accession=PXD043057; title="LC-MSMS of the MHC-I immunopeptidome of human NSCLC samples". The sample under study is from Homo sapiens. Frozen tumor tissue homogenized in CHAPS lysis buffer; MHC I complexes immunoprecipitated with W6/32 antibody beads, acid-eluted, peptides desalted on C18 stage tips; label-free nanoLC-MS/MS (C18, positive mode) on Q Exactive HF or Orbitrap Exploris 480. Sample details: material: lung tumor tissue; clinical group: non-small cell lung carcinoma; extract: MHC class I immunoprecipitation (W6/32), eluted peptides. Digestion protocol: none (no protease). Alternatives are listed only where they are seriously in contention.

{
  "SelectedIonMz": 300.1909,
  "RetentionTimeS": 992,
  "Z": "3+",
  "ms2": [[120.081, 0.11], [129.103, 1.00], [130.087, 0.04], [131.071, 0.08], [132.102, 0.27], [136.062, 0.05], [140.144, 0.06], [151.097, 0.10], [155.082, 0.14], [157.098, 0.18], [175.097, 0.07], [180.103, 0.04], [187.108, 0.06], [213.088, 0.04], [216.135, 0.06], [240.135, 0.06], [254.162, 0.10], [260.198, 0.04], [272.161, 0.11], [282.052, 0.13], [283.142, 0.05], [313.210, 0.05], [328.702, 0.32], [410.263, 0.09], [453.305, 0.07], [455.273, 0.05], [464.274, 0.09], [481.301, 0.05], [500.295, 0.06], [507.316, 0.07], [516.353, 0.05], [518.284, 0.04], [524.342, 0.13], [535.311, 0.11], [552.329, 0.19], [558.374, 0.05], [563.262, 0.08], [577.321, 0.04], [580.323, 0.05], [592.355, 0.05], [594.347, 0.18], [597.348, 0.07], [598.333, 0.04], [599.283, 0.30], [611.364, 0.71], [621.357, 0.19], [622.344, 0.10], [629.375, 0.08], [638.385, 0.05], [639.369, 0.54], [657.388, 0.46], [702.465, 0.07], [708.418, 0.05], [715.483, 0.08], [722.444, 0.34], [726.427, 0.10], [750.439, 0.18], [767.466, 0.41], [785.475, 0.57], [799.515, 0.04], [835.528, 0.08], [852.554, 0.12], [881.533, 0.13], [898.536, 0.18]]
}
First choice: RPRAASKL
Confidence: firm
Theoretical neutral mass: 897.5508 Da
Mass error: +0.0 ppm
Protein match: Uncharacterized protein KIAA1671 (KIAA1671, Q9BY89)
Measured neutral mass: 897.551 Da
Labelled peaks:
| m/z | ion |
|---|---|
| 132.102 | y1 |
| 260.198 | y2 |
| 254.162 | b2 |
| 410.263 | b3 |
| 481.301 | b4 |
| 639.369 | b6 |
| 767.466 | b7 |
| 464.274 | b4-17 |
| 535.311 | b5-17 |
| 621.357 | b6-18 |
| 622.344 | b6-17 |
| 750.439 | b7-17 |
| 453.305 | a4 |
| 611.364 | int. PRAASK |